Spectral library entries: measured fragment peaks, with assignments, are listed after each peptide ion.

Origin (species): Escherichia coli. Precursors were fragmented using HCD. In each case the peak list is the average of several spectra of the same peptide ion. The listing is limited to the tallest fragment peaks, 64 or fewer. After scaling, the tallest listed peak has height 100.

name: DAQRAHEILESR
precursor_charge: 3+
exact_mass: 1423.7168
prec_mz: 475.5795
mz_array: [808.370,746.403,740.317,730.334,680.415,679.329,675.307,648.832,643.838,638.316,619.830,618.357,617.362,612.323,593.312,586.329,567.332,563.795,560.271,557.338,555.797,542.269,533.249,513.310,504.278,471.232,469.578,469.244,461.233,458.236,456.290,447.229,425.197,408.551,404.689,391.194,390.693,347.173,340.167,326.170,268.656,262.151,249.159,245.124,239.114,232.141,229.622,215.138,201.087,195.087,187.071,175.119,173.129,173.092,159.076,158.092,157.108,155.081,147.113,136.076,129.102,112.087,110.072,102.055]
intensity_array: [7,16,5,5,4,14,7,12,21,6,6,6,24,17,7,8,5,11,4,13,5,9,4,5,30,7,17,15,8,16,6,5,6,13,31,18,9,4,20,40,6,40,6,5,9,13,7,7,11,6,4,38,4,18,16,10,4,8,5,9,19,5,100,16]
label: ["b(7)","y(6)",null,null,null,"b(6)",null,null,null,null,"y(10)^2","y(5) M+1","y(5)",null,null,null,null,null,null,null,null,"b(5)",null,null,"y(4)","b(4)","precursor-H2O^3","y(8)-NH3^2","b(8)^2",null,null,null,null,null,"b(7)^2","y(3)",null,null,"b(6)^2",null,null,"y(2)",null,"y(2)-NH3",null,null,null,null,null,null,"b(2)","y(1)",null,null,"a(2)","y(1)-NH3","y(1)-H2O",null,null,null,null,"Imm-R-NH3","Imm-H","Imm-E"]
Certainty: 99%